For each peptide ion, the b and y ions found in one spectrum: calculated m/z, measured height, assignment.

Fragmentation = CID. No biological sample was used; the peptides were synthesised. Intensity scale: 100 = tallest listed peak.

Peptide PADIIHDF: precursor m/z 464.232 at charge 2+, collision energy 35
381.693(100) "b(7)++"
759.367(35) "y(6)"
418.172(16) "y(3)"
647.351(16) "b(6)"
166.086(14) "y(1)"
324.179(14) "b(6)++"
830.404(13) "y(7)"
281.113(12) "y(2)"
284.124(12) "b(3)"
531.256(12) "y(4)"
397.208(11) "b(4)"
762.378(9) "b(7)"
169.097(8) "b(2)"
510.292(8) "b(5)"
644.340(7) "y(5)"
380.187(1) "y(6)++"

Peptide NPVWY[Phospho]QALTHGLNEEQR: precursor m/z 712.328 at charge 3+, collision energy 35
912.907(100) "y(14)++"
674.298(57) "b(11)++"
819.867(48) "y(13)++"
962.441(30) "y(15)++"
598.805(15) "y(10)++"
675.306(15) "y(5)"
698.352(13) "y(12)++"
845.411(11) "y(7)"
311.171(10) "b(3)"
542.263(9) "y(9)++"
634.323(8) "y(11)++"
491.739(7) "y(8)++"
730.840(6) "b(12)++"
303.178(5) "y(2)"
497.251(5) "b(4)"
788.390(4) "y(6)"
939.376(4) "b(7)"
1083.518(4) "y(9)"
432.220(3) "y(3)"
561.263(3) "y(4)"
852.383(3) "b(14)++"
916.904(3) "b(15)++"
980.933(3) "b(16)++"
982.470(3) "y(8)"
212.103(2) "b(2)"
645.787(2) "b(10)++"
787.861(2) "b(13)++"
868.339(2) "b(6)"
1010.967(2) "y(16)++"
1052.460(2) "b(8)"
338.156(1) "y(5)++"
740.280(1) "b(5)"
1196.602(1) "y(10)"

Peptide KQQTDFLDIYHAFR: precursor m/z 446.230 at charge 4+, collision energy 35
591.309(100) "y(9)++"
461.233(97) "y(7)++"
394.542(51) "y(9)+++"
517.775(48) "y(8)++"
301.151(29) "b(5)++"
345.519(19) "y(8)+++"
431.227(19) "b(7)++"
601.294(19) "b(5)"
403.719(17) "y(6)++"
432.884(14) "y(10)+++"
374.685(12) "b(6)++"
347.177(9) "y(5)++"
748.362(8) "b(6)"
385.219(7) "b(3)"
648.822(6) "y(10)++"
307.824(4) "y(7)+++"
466.566(4) "y(11)+++"
243.637(3) "b(4)++"
393.224(3) "y(3)"
486.267(3) "b(4)"
488.740(3) "b(8)++"
545.282(3) "b(9)++"
175.119(2) "y(1)"
257.161(2) "b(2)"
530.283(2) "y(4)"
536.600(2) "b(13)+++"
730.862(2) "b(12)++"
487.577(1) "b(12)+++"
509.253(1) "y(12)+++"
551.939(1) "y(13)+++"

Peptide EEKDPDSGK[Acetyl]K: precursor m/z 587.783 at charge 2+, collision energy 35
673.352(100) "y(6)"
461.272(40) "y(4)"
458.740(32) "y(8)++"
523.262(31) "y(9)++"
502.214(24) "b(4)"
788.378(22) "y(7)"
514.730(14) "b(9)++"
576.299(14) "y(5)"
714.294(10) "b(6)"
1028.453(9) "b(9)"
916.473(5) "y(8)"
317.218(4) "y(2)"
387.187(4) "b(3)"
259.092(3) "b(2)"
357.651(3) "b(6)++"
599.267(3) "b(5)"
300.137(2) "b(5)++"
374.240(2) "y(3)"
858.348(2) "b(8)"